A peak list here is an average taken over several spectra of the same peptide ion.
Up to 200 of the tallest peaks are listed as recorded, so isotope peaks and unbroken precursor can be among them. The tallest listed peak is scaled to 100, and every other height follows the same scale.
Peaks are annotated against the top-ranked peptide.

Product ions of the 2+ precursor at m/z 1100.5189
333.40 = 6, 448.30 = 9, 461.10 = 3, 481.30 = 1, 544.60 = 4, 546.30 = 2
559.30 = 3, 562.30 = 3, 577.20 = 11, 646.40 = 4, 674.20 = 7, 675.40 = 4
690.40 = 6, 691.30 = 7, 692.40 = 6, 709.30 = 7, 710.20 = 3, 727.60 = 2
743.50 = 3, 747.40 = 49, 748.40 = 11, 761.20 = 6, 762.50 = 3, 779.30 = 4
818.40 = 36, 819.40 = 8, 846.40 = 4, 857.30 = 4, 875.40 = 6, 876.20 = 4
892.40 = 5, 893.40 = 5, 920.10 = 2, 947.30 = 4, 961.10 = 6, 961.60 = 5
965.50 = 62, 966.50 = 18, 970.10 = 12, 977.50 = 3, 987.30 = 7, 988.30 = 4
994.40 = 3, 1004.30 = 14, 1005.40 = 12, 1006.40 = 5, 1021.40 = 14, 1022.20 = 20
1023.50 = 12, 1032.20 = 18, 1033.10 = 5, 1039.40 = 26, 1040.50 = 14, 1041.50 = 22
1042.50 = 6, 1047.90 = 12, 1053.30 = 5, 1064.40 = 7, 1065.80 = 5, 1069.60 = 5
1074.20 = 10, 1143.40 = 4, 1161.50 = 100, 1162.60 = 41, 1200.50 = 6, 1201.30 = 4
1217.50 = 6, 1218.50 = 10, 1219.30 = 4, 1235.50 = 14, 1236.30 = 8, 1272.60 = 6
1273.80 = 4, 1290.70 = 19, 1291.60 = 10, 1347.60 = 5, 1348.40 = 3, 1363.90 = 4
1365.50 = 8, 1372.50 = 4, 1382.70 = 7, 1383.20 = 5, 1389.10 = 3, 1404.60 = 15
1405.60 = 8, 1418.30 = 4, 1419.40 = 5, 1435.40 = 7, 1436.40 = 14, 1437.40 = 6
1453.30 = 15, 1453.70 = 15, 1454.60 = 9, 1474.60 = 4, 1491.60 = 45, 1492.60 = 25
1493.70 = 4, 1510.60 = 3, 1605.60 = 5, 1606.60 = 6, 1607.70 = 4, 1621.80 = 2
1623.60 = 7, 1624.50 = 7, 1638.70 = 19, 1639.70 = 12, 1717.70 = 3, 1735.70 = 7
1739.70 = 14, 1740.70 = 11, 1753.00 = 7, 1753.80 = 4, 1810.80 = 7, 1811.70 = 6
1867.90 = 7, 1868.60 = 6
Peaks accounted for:
mz,ion
448.30,y4
461.10,b4
562.30,b5
577.20,y5
690.40,y6
691.30,b6-18
709.30,b6
710.20,b6 isotope
747.40,y7
748.40,y7 isotope
779.30,b7-17
818.40,y8
819.40,y8 isotope
892.40,b8-18
947.30,y9-18
965.50,y9
966.50,y9 isotope
970.10,y18^2+
1021.40,b9-18
1022.20,b9-17
1039.40,b9
1040.50,b9 isotope
1064.40,y10
1161.50,y11
1162.60,y11 isotope
1217.50,b11-18
1218.50,b11-17
1219.30,b11-17 isotope
1235.50,b11
1236.30,b11 isotope
1272.60,y12-18
1290.70,y12
1291.60,y12 isotope
1365.50,b12-17
1382.70,b12
1404.60,y13
1405.60,y13 isotope
1453.70,b13
1454.60,b13 isotope
1474.60,y14-17
1491.60,y14
1510.60,b14
1605.60,b15-18
1606.60,b15-17
1607.70,b15-17 isotope
1623.60,b15
1624.50,b15 isotope
1638.70,y15
1639.70,y15 isotope
1735.70,b16-17
1739.70,y16
1740.70,y16 isotope
1810.80,y17
1811.70,y17 isotope
1867.90,b17
Proposed sequence: FNQATFSNEPVFAGLEDGRT
Estimated confidence: almost certain, 99%
Chemical formula: C97H142N26O33
Calculated monoisotopic mass: 2199.0233 Da
Bond coverage: 16 of 19
Species: Schizosaccharomyces pombe

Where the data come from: Organism of origin: Schizosaccharomyces pombe. The fragments were produced by CID. MS2 resolution: low (0.5 m/z tolerance).